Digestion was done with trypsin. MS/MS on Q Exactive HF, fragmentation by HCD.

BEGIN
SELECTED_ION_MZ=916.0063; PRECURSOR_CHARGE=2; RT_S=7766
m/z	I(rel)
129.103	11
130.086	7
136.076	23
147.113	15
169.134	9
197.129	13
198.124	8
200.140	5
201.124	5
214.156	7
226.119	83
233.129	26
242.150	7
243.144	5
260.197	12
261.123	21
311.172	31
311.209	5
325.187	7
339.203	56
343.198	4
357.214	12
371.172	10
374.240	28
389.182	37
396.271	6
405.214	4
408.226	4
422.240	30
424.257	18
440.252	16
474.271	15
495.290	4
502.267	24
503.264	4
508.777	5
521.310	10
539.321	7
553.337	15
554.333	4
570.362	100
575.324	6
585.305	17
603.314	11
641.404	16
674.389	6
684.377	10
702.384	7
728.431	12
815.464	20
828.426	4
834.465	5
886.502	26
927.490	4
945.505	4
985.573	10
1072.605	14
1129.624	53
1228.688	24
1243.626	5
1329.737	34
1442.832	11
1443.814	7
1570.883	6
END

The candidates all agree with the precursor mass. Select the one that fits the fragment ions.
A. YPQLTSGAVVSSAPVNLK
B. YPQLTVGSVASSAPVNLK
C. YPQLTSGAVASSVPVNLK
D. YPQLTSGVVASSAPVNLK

Answer: B

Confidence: near certain
Peak labels: 570.362 y5, 226.119 internal PQ, 339.203 internal PQL, 1129.624 y12, 389.182 b3, 1329.737 y14, 311.172 internal PVN, 374.240 y3, 886.502 y9, 233.129 a2, 502.267 b4, 1228.688 y13, 136.076 Imm-Y, 261.123 b2, 815.464 y8, 424.257 internal PVNL, 585.305 b5-18, 641.404 y6, 440.252 internal PQLT, 553.337 y5-17, 147.113 y1, 474.271 a4, 1072.605 y11, 197.129 internal PV, 357.214 y3-17, 260.197 y2, 728.431 y7, 1442.832 y15, 603.314 b5, 129.103 y1-18, 985.573 y10, 684.377 b6-18, 371.172 b3-18, 169.134 internal PV-28, 198.124 internal PQ-28, 325.187 internal QLT-18, 539.321 internal PQLTV, 242.150 internal QL, 214.156 internal QL-28, 130.086 y1-17, 702.384 b6, 674.389 a6, 1570.883 y16, 201.124 internal TV, 1243.626 b13-18, 834.465 y17^2, 828.426 b8-18, 343.198 internal QLT, 945.505 b9, 927.490 b9-18